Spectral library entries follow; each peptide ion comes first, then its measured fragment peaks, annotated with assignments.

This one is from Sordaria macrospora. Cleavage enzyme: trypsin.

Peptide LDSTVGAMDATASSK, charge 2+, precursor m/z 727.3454
126.474[1%]; 129.102[3%] y1-H2O;
147.113[1%] y1; 161.092[1%] int. ST-CO;
171.077[4%] int. ST-H2O; 173.128[1%];
183.113[4%]; 189.087[2%] int. ST;
196.447[3%]; 201.123[10%] a2;
224.139[1%]; 229.118[19%] b2;
234.144[3%] y2; 252.135[1%];
268.092[4%]; 270.145[6%];
286.104[7%]; 298.138[6%] b3-H2O;
301.789[2%]; 316.149[4%] b3;
321.176[8%] y3; 328.187[5%];
363.163[2%]; 367.161[1%];
371.192[2%]; 381.175[11%];
385.170[6%]; 392.214[8%] y4;
399.187[15%] b4-H2O; 403.184[3%] int. DSTV;
417.197[2%] b4; 452.250[1%];
453.236[1%]; 470.259[2%];
480.243[1%]; 488.269[3%] a5;
493.261[8%] y5; 498.256[3%] b5-H2O;
516.266[1%] b5; 529.210[1%];
564.300[11%] y6; 600.243[4%];
679.326[13%] y7; 705.288[2%];
810.364[22%] y8; 822.405[2%];
881.404[18%] y9; 920.406[4%] y10-H2O;
938.424[100%] y10; 1037.492[25%] y11;
1138.533[8%] y12; 1163.771[1%];
1225.586[7%]; 1340.584[2%]
P(correct): 99%

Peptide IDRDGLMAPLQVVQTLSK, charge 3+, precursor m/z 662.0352
147.111[3%] y1; 169.097[2%] int. AP;
183.112[1%]; 183.149[23%] int. PL-CO;
200.139[1%] int. QV-CO; 211.144[12%] int. PL;
212.103[1%]; 228.134[6%] int. QV;
228.170[4%]; 234.145[11%] y2;
242.149[2%] int. LQ; 282.182[1%] int. APL;
301.835[3%]; 311.171[2%];
327.203[1%] int. QVV; 339.203[22%] int. PLQ;
347.228[4%] y3; 363.198[3%];
387.197[1%]; 410.238[2%] int. APLQ;
424.258[2%]; 429.270[1%];
438.268[4%] int. PLQV; 443.264[2%];
448.276[10%] y4; 485.241[1%] b9²⁺;
485.747[4%]; 521.278[2%];
523.325[1%]; 537.337[1%] int. PLQVV;
548.322[1%] y10-NH3²⁺; 558.326[1%] y5-H2O;
559.307[6%] y5-NH3; 576.334[14%] y5;
642.354[2%] a6; 644.313[2%];
670.354[14%] b6; 675.403[37%] y6;
688.310[2%]; 731.329[2%];
741.384[5%]; 759.348[10%];
766.442[1%]; 773.389[7%];
774.478[31%] y7; 801.394[33%] b7;
825.410[2%]; 838.435[2%];
844.436[44%] a8; 853.593[3%];
855.404[2%] b8-NH3; 872.431[100%] b8;
883.517[2%]; 884.511[2%] y8-H2O;
885.510[13%] y8-NH3; 886.502[7%];
902.530[28%] y8; 1015.614[9%] y9;
1054.553[8%]; 1082.559[15%] b10;
1112.677[23%] y10; 1210.629[2%] b11;
1211.623[6%]; 1640.578[2%]
P(correct): 99%

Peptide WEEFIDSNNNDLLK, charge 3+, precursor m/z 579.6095
120.077[34%]; 129.103[34%] y1-H2O;
130.065[18%]; 130.087[50%] y1-NH3;
132.081[14%]; 136.076[11%];
147.113[79%] y1; 157.061[7%];
159.092[83%] W immonium; 170.059[33%];
185.055[7%] int. DS-H2O; 185.165[21%];
199.181[6%]; 201.123[6%] int. ID-CO;
202.082[10%] int. SN; 203.067[7%] int. DS;
213.159[13%]; 216.101[27%];
225.104[7%]; 229.094[9%] int. NN;
229.118[21%] int. ID; 233.165[15%];
242.187[6%] y2-H2O; 249.123[20%] int. EF-CO;
259.092[9%] int. EE; 260.198[51%] y2;
271.107[11%]; 277.119[17%] int. EF;
288.133[17%] a2; 299.102[38%];
316.129[72%] b2; 343.162[15%] int. NDL;
344.120[15%] int. NND; 373.282[25%] y3;
400.152[6%]; 406.162[24%] int. EEF;
428.145[42%]; 445.170[100%] b3;
457.208[6%] int. NNDL; 488.308[18%] y4;
511.145[6%]; 547.223[11%];
564.243[16%] a4; 565.258[7%];
575.214[48%]; 585.328[8%] y5-NH3;
592.240[62%] b4; 602.351[42%] y5;
643.195[6%]; 699.360[25%] y6-NH3;
705.326[22%] b5; 716.394[73%] y6;
743.415[6%]; 813.408[22%] y7-NH3;
830.444[45%] y7; 883.416[6%];
900.440[22%] y8-NH3; 917.472[31%] y8;
932.477[11%]; 998.454[17%];
1015.463[57%] y9-NH3; 1032.493[24%] y9;
1070.579[20%]; 1169.641[6%]
P(correct): 99%